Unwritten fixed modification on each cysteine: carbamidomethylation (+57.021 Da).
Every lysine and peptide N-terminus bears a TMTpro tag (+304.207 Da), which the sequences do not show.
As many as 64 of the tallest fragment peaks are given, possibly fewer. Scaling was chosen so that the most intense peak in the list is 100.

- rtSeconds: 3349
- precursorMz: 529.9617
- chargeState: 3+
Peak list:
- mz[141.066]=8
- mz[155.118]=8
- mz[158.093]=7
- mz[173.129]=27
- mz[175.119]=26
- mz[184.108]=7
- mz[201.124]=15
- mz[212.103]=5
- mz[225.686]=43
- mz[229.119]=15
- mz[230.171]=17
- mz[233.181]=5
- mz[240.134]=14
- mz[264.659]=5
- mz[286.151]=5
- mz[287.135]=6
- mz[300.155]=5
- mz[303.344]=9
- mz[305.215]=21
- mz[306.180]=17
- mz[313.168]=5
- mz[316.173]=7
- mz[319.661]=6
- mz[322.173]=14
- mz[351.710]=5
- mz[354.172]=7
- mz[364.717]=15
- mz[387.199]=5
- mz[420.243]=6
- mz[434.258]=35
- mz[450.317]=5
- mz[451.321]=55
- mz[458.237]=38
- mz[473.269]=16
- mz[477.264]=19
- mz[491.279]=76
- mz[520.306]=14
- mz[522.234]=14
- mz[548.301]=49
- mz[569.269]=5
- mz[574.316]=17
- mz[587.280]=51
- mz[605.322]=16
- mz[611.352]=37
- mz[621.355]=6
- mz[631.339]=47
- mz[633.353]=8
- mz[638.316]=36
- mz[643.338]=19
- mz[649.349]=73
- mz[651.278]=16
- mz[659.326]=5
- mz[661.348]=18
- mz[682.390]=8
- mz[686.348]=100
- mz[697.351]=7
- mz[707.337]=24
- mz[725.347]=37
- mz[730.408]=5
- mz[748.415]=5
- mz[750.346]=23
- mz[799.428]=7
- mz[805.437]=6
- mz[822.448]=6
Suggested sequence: DGATVGTACK
Estimated probability: 99%
PTMs: only the fixed ones | Formula: C54[13C]14H116N14[15N]4O22S | Matched intensity: 30% | Cleavages seen: 9 of 9 | Measured neutral mass: 1586.863 Da | Residues whose order the peaks leave open: none
Fragment annotation: cleaved tag = 305.215 | y2++ = 306.180 | b1 = 420.243 | y1 = 451.321 | b2 = 477.264 | a3 = 520.306 | b3 = 548.301 | y2 = 611.352 | a4 = 621.355 | b4-H2O = 631.339 | b4 = 649.349 | y3 = 682.390 | b5-H2O = 730.408 | b5 = 748.415 | b6 = 805.437 | y5-H2O = 822.448
Probable co-eluting peptide: EGM(ox)SIVEAM(ox)ER (3+, m/z 529.93): y1 = 175.119 | b2 = 491.279 | y4 = 522.234 | b3 = 638.316 | y5 = 651.278 | b4 = 725.347 | y6 = 750.346

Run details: Sample organism: Rattus norvegicus. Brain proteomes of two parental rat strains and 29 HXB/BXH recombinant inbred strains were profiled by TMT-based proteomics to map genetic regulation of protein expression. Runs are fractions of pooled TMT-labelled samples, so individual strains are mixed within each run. Recorded for this sample: material: whole brain. Digestion protease: trypsin. The measurements used Orbitrap Fusion as the mass spectrometer and HCD for fragmentation.